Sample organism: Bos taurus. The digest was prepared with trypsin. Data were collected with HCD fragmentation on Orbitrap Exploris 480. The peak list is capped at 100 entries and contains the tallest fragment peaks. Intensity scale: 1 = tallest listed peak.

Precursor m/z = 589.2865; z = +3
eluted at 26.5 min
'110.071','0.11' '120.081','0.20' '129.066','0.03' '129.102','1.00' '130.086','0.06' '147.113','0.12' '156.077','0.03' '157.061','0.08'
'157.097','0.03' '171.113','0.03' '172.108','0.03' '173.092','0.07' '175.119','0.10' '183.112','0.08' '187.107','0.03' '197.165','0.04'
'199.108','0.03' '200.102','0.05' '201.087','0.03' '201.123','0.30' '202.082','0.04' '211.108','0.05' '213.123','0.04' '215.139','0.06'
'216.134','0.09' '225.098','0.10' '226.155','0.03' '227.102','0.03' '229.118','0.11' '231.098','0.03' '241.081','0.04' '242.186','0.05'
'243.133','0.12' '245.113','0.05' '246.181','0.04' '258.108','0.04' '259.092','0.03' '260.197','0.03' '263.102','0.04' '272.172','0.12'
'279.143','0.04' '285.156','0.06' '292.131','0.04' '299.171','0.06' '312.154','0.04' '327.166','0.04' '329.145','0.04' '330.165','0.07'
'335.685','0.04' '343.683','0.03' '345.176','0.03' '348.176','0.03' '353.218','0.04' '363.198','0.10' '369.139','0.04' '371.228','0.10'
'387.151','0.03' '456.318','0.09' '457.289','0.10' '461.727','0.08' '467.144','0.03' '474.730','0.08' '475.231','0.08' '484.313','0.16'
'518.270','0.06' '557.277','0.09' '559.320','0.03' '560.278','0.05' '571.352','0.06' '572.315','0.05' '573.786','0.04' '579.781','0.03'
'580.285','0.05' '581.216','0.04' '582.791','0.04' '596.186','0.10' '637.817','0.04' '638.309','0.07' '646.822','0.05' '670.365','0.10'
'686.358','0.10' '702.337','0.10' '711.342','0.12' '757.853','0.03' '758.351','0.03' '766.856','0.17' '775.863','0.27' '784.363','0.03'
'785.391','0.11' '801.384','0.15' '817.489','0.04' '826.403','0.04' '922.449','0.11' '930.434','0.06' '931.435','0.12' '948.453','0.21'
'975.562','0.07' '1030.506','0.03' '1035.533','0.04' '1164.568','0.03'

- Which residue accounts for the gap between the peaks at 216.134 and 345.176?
  The separation is 129.042, consistent with glutamate (E) at residue mass 129.043.

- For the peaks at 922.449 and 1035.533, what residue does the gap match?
  Gap of 113.084 observed, consistent with residue mass 113.084 for leucine or isoleucine (L/I).

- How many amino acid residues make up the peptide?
  The peptide has 14 residues.

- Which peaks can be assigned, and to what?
  m/z 175.119: y1
m/z 363.198: y3
m/z 557.277: y4
m/z 279.143: y4^2+
m/z 670.365: y5
m/z 335.685: y5^2+
m/z 785.391: y6
m/z 922.449: y7
m/z 461.727: y7^2+
m/z 1035.533: y8
m/z 518.270: y8^2+
m/z 1164.568: y9
m/z 582.791: y9^2+
m/z 646.822: y10^2+
m/z 711.342: y11^2+
m/z 775.863: y12^2+
m/z 560.278: y13^3+
m/z 216.134: b2
m/z 345.176: b3
m/z 173.092: b3^2+
m/z 702.337: b11^2+
m/z 573.786: y9-H2O^2+
m/z 637.817: y10-H2O^2+
m/z 638.309: y10-NH3^2+
m/z 766.856: y12-H2O^2+
m/z 199.108: b2-NH3
m/z 327.166: b3-H2O
m/z 369.139: int(EEQ-H2O)
m/z 387.151: int(EEQ)
m/z 110.071: imm H

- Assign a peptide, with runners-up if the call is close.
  {"SKEEQELHDIH(cam)STR": "fairly confident, 90%"}